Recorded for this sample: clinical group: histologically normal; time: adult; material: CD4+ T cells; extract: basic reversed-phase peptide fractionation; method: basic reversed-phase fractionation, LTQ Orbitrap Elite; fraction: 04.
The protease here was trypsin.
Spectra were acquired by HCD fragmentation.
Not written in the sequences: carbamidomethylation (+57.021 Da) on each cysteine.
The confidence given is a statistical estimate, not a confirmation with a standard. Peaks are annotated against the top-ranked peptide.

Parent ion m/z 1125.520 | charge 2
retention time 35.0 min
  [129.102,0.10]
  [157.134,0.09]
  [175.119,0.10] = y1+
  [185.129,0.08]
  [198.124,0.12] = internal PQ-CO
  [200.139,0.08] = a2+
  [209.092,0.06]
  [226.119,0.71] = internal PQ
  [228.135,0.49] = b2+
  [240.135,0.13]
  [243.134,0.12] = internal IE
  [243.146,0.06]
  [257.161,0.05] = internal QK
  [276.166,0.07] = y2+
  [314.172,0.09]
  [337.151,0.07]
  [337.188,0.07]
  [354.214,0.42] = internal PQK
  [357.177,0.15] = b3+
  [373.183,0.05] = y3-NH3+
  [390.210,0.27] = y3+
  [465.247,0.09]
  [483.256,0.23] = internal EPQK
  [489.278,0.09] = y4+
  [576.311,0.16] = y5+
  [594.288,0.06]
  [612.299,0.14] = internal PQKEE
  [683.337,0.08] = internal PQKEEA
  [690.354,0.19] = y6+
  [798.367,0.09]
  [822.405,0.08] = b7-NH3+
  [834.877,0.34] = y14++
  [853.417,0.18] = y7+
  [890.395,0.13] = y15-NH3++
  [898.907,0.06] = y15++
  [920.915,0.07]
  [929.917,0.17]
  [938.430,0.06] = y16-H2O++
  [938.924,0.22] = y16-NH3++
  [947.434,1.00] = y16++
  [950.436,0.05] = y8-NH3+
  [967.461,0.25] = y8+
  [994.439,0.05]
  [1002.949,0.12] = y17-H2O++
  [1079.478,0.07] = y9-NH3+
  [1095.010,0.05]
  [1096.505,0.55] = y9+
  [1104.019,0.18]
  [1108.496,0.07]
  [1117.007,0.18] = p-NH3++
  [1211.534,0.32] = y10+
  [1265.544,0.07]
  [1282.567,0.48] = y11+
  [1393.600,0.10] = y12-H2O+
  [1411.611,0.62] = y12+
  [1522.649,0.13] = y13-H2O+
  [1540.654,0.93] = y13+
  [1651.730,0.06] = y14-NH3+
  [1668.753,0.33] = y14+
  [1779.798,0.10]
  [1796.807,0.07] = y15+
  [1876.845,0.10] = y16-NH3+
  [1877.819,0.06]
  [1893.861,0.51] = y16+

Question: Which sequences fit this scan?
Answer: [+43.0058]-AIEPQKEEADENYNSVNTR
Certainty: 0.99
Close rivals: none close

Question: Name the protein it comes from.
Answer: Syntaxin-4 (STX4, Q12846), residues 103 to 121.